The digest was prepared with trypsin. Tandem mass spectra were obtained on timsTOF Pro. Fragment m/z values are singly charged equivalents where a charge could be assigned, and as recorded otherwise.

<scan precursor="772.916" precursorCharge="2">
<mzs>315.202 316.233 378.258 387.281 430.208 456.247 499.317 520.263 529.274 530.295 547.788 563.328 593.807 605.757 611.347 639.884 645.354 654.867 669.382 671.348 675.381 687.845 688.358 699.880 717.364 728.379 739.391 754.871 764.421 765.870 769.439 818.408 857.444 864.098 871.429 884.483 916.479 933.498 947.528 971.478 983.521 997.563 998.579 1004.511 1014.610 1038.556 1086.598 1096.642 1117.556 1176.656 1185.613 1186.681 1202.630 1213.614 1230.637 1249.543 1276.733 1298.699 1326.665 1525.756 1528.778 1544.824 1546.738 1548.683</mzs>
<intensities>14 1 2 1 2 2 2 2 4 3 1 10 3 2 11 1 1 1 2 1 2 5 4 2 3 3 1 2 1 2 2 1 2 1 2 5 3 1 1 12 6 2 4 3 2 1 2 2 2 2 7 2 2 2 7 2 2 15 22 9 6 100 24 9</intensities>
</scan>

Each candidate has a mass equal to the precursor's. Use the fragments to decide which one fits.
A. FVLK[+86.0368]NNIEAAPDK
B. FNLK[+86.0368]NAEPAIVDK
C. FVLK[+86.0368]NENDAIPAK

C fits best. Matches among the b and y ions: 5 for A, 1 for B and 9 for C.

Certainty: strong, 90%
Fragment assignments: 315.202 y3+ | 499.317 y5+ | 699.880 b12++ | 764.421 precursor-NH3++ | 857.444 y8+ | 971.478 y9+ | 1117.556 b9+ | 1185.613 y10+ | 1213.614 b10-NH3+ | 1230.637 b10+ | 1298.699 y11+